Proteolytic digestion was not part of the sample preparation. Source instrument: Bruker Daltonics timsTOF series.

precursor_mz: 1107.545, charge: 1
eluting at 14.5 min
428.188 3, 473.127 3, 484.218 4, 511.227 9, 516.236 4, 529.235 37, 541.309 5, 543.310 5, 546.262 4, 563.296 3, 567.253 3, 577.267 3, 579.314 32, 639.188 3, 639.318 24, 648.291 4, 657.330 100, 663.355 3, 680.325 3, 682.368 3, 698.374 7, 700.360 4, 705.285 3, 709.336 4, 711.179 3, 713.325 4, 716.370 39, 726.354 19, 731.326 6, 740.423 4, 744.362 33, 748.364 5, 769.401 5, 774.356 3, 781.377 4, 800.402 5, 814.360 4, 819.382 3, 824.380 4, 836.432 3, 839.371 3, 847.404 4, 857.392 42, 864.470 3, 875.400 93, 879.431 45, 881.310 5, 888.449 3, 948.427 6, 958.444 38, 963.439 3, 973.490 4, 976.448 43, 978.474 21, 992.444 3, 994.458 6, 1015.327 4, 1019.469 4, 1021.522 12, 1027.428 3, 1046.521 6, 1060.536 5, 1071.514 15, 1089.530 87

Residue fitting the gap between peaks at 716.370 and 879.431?
They sit 163.061 apart, and that matches tyrosine (Y) (residue mass 163.063).

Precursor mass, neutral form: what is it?
With 1.00728 as the proton mass, (m/z − 1.00728) × 1 = 1106.538 Da.

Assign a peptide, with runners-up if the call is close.
EVYHKSMTL
Conf.: confident

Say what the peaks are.
b4-H2O	511.227
b4	529.235
y5	579.314
b5-H2O	639.318
b5	657.330
y6	716.370
b6-H2O	726.354
b6	744.362
a7	847.404
b7-H2O	857.392
b7	875.400
y7	879.431
b8-H2O	958.444
b8	976.448
precursor-H2O	1089.530

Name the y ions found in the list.
y5, y6 and y7.

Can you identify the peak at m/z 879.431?
The signal at m/z 879.431 corresponds to y7, namely the last 7 residues (YHKSMTL), charge 1+.